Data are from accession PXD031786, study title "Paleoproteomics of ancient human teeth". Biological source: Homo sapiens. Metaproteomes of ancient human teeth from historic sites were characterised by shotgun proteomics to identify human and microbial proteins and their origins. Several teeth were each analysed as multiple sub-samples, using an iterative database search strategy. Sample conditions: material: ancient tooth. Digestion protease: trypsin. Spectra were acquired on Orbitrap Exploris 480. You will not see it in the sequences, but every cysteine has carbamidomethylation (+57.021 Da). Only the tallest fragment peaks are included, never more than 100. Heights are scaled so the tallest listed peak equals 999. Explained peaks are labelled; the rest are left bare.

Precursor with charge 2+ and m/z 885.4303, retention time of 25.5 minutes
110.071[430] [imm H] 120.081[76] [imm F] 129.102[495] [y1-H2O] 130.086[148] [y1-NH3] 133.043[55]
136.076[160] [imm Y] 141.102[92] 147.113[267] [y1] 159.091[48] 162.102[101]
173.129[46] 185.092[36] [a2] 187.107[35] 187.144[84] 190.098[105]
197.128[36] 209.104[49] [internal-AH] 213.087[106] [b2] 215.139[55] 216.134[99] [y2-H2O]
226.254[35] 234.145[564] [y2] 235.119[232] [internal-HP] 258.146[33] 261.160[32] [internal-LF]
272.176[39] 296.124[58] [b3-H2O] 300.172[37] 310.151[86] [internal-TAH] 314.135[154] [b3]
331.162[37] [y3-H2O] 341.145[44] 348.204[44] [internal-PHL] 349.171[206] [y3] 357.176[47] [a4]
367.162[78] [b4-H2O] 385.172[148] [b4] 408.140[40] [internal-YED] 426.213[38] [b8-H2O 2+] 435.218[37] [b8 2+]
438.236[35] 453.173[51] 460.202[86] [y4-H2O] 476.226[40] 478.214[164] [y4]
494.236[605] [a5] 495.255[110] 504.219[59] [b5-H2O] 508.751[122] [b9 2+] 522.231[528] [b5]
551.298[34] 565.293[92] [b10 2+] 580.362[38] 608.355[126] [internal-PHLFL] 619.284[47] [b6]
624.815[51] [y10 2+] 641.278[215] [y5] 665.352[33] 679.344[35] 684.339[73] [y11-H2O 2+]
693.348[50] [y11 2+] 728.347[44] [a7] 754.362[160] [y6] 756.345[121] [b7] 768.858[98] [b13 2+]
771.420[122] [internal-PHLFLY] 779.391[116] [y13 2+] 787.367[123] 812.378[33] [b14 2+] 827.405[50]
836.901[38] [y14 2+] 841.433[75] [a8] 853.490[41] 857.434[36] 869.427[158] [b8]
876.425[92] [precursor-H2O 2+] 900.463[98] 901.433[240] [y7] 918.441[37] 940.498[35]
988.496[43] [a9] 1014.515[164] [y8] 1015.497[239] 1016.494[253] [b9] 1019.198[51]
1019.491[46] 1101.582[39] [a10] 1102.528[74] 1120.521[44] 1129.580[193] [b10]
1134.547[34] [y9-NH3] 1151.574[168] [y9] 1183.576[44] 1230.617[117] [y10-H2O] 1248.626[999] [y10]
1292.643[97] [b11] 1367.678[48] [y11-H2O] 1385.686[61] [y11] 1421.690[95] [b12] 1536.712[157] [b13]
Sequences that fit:
  PDTAHPHLFLYEDSK (firm, 99%)
Molecular formula: C81H116N20O25
Mass error: +2.3 ppm
Matched intensity: 82%
Backbone bonds with an ion: 14 of 14
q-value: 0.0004
Protein match: Butyrophilin subfamily 1 member A1 (BTN1A1, Q13410)
Position in protein: 309-323
Order not shown by the fragments: none